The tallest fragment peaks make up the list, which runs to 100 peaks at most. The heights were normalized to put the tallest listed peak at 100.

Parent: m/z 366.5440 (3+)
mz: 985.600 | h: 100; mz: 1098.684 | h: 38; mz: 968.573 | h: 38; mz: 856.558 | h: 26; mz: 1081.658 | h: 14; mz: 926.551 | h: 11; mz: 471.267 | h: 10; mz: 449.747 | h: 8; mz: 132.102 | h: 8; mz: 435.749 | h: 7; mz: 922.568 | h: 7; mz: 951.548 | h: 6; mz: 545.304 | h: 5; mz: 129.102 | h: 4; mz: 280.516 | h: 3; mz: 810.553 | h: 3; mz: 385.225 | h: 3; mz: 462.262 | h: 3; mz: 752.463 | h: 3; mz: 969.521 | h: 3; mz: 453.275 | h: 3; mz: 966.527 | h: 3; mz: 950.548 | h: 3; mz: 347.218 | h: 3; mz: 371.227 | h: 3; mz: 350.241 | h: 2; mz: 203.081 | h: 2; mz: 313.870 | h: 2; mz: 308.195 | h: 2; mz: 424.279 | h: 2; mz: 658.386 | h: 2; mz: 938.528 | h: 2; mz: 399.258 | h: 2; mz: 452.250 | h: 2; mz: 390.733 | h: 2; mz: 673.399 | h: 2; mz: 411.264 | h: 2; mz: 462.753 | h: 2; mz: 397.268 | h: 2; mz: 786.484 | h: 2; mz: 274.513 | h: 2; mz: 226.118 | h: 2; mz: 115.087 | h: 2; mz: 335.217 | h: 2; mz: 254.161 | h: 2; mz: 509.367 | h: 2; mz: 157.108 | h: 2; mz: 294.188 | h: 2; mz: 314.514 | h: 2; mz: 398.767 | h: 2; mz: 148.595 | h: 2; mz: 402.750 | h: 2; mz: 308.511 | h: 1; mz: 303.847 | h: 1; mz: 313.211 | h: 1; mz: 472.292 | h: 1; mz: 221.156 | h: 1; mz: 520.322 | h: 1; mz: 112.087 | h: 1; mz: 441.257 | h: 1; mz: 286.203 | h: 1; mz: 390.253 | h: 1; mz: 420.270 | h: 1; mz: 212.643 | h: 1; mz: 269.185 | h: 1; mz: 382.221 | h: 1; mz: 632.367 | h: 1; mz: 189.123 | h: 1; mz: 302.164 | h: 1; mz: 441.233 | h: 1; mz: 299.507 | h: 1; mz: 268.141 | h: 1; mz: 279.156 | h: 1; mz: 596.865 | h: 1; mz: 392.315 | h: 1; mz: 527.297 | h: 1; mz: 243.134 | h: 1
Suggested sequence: RRKNPQEGL
Confidence: fairly high
Chemical formula: C45H80N18O14; Explained intensity: 11%; Bond coverage: 6 of 8; Order taken from the database: N4-Q6
Marked peaks: 132.102 (y1), 189.123 (y2), 471.267 (y8^2), 313.211 (b2), 157.108 (b2^2), 221.156 (b3^2), 390.733 (b6^2), 966.527 (b8), 462.262 (y8-H2O^2), 462.753 (y8-NH3^2), 148.595 (b2-NH3^2), 424.279 (b3-NH3), 212.643 (b3-NH3^2), 382.221 (b6-NH3^2), 938.528 (a8), 112.087 (imm R-NH3)

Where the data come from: The sample comes from Homo sapiens. Frozen tumor tissue homogenized in CHAPS lysis buffer; MHC I complexes immunoprecipitated with W6/32 antibody beads, acid-eluted, peptides desalted on C18 stage tips; label-free nanoLC-MS/MS (C18, positive mode) on Q Exactive HF or Orbitrap Exploris 480. Conditions of this sample: material: lung tumor tissue; clinical group: non-small cell lung carcinoma; extract: MHC class I immunoprecipitation (W6/32), eluted peptides. Digestion enzyme: none used.